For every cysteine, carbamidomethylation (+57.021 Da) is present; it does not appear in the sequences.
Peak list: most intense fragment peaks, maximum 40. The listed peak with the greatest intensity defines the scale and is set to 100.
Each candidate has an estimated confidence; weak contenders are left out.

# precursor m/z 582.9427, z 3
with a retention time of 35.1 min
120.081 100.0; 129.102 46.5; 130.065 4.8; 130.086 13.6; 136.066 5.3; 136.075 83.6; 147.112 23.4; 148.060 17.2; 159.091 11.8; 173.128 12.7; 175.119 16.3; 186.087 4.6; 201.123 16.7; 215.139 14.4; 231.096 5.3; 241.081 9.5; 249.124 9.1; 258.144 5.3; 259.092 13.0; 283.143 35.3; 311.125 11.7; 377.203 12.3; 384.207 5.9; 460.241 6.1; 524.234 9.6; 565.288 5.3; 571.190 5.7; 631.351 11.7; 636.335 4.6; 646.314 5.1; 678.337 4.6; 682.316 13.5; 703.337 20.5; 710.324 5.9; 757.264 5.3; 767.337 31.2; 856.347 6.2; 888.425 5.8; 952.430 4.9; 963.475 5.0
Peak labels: imm. F (120.081), imm. Y (136.075), y1-H2O+ (129.102), a2+ (283.143), y6+ (767.337), y1+ (147.112), y6-CH4SO+ (703.337), y1-NH3+ (130.086), b5+ (682.316), y3+ (377.203), imm. W (159.091), y4+ (524.234), y4-CH4SO+ (460.241), y5+ (710.324), y8-CH4SO+ (888.425), y2-H2O+ (258.144), TQ[Deamidated] internal (231.096), y5-CH4SO+ (646.314), y8+ (952.430), GQ internal (186.087)
Candidate: FYKENLGQGWM[Oxidation]TQ[Deamidated]K 98%
Elemental formula: C79H115N19O24S
Theoretical neutral mass: 1745.8083 Da
Bond coverage: 7 of 13
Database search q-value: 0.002
Precursor neutral mass: 1745.806 Da
Order taken from the database: F1-N5, G7-Q8, T12-Q13

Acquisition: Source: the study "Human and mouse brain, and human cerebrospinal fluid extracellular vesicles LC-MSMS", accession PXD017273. Organisms in this study: Homo sapiens and Mus musculus. CSF EVs isolated with MagCapture Exosome Isolation Kit PS; short SDS-PAGE run, in-gel trypsin digestion; NanoAcquity nanoLC on Magic C18AQ, 60 min gradient; Q Exactive positive ESI, top-10 DDA HCD. Conditions of this sample: material: cerebrospinal fluid extracellular vesicles; extract: phosphatidylserine affinity capture (MagCapture), in-gel digestion. The digestion used trypsin. Instrument: Q Exactive HF (fragmentation by HCD).